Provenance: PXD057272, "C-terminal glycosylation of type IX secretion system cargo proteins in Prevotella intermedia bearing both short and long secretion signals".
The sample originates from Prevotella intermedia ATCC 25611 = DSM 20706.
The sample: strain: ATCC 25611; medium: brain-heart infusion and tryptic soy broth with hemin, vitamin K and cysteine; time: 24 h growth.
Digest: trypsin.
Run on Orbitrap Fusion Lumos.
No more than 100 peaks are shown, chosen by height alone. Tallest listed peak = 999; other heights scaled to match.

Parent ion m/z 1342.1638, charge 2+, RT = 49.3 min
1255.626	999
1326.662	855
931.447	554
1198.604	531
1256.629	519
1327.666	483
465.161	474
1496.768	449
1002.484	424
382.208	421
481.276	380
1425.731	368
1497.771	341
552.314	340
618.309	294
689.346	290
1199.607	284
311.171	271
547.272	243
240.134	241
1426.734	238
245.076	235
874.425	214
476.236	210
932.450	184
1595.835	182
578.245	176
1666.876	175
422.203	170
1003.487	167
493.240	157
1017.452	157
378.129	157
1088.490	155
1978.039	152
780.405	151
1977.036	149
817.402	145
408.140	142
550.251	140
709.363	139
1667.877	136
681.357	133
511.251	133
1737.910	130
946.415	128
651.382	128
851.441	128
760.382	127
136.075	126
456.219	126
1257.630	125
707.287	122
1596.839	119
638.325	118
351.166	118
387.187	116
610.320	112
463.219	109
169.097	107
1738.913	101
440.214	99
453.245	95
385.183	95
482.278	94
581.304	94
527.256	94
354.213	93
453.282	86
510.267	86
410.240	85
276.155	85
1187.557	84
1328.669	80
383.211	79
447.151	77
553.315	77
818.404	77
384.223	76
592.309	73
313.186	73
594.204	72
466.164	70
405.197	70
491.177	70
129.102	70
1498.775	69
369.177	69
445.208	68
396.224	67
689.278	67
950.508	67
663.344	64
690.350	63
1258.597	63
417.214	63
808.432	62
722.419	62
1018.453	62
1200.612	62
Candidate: DEYGIEPAAAAVAVAGPAAGGGAAAAAE(me)E(me)K, probability 0.75
Measured neutral mass: 2682.313 Da
Matched peaks: 1198.604 is y14; 1255.626 is y15; 1326.662 is y16; 1425.731 is y17; 1496.768 is y18; 1595.835 is y19; 1666.876 is y20; 1737.910 is y21; 1977.036 is y24; 245.076 is b2; 408.140 is b3; 465.161 is b4; 578.245 is b5; 707.287 is b6; 946.415 is b9; 1017.452 is b10; 1088.490 is b11; 1187.557 is b12; 1258.597 is b13; 129.102 is y1-H2O; 447.151 is b4-H2O; 689.278 is b6-H2O; 550.251 is a5; 169.097 is internal PA; 240.134 is internal PAA; 311.171 is internal PAAA; 313.186 is internal AAAV; 369.177 is internal EPAA; 382.208 is internal PAAAA; 463.219 is internal EYGI; 481.276 is internal PAAAAV; 136.075 is imm(Y); 383.211 is internal PAAAA 13C; 466.164 is b4 13C; 482.278 is internal PAAAAV 13C; 1018.453 is b10 13C; 1199.607 is y14 13C; 1200.612 is y14 13C2; 1256.629 is y15 13C; 1257.630 is y15 13C2; 1327.666 is y16 13C; 1328.669 is y16 13C2; 1426.734 is y17 13C; 1497.771 is y18 13C; 1498.775 is y18 13C2; 1596.839 is y19 13C; 1667.877 is y20 13C; 1738.913 is y21 13C; 1978.039 is y24 13C